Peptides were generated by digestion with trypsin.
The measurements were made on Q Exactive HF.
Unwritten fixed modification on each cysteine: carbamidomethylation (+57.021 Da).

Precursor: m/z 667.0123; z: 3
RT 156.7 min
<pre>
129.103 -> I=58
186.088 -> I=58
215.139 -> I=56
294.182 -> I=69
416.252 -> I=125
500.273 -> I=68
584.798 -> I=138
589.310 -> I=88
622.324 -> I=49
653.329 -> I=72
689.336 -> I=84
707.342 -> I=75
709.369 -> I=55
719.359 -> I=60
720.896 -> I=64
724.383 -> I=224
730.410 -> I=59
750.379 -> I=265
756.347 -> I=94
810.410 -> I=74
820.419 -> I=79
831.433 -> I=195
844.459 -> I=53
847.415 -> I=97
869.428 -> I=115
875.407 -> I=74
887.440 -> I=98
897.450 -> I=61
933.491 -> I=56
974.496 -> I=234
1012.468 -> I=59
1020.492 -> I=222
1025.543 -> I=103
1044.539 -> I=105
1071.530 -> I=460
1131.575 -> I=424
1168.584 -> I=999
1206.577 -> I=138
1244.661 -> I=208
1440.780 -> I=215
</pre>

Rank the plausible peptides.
{"LEKEPPHPPSYPFWFK": "high"}

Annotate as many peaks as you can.
- 1168.584: y9
- 1071.530: y8
- 750.379: y12²⁺
- 724.383: y5
- 831.433: b7
- 584.798: y9²⁺
- 1025.543: b9
- 887.440: y6
- 653.329: y10²⁺
- 294.182: y2
- 500.273: b4
- 129.103: y1-H2O
- 215.139: a2

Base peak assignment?
That's y9 at m/z 1168.584, in other words the last 9 residues (PPSYPFWFK), charge 1+.

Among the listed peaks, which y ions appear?
y2, y5, y6, y8, y9, y10 and y12.

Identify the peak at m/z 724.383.
Assignment for m/z 724.383: y5, i.e. the last 5 residues (PFWFK), charge 1+.

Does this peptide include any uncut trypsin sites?
1 found, after K3.